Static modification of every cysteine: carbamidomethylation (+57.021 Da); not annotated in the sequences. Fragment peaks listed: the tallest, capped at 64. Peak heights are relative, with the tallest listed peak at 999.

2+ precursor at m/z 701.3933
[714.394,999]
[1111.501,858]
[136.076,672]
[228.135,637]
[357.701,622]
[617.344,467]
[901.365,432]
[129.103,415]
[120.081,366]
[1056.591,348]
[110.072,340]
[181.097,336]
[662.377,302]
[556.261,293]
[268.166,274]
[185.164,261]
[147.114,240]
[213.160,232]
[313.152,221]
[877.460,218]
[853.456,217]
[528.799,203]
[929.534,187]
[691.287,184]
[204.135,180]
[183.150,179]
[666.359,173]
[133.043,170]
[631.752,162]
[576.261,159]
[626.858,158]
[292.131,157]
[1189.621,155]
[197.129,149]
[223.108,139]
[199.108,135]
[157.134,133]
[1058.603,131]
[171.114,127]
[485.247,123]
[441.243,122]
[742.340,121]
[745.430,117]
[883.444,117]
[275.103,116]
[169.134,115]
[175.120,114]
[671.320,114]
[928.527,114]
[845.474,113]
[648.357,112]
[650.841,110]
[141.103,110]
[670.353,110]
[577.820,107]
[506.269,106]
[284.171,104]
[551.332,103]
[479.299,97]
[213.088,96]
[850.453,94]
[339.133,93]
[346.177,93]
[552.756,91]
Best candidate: IVMEAIQQATVAK [90%]
PTMs: none | Mass error: +1.6 ppm | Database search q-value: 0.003 | Protein: polyribonucleotide nucleotidyltransferase (pnpt1, G5CTT5) | Protein's organism: Danio rerio
Ion assignments:
mz,ion
129.10,y1-H2O
147.11,y1
185.16,a2
213.16,b2
745.43,y7
929.53,y9
1058.60,y10
1189.62,y11

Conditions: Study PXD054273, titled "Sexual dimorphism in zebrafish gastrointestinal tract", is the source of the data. The material is from Danio rerio. Conditions of this sample: material: gastrointestinal tract. The proteins had been digested by trypsin. Mass spectrometer Q Exactive HF, fragmentation HCD.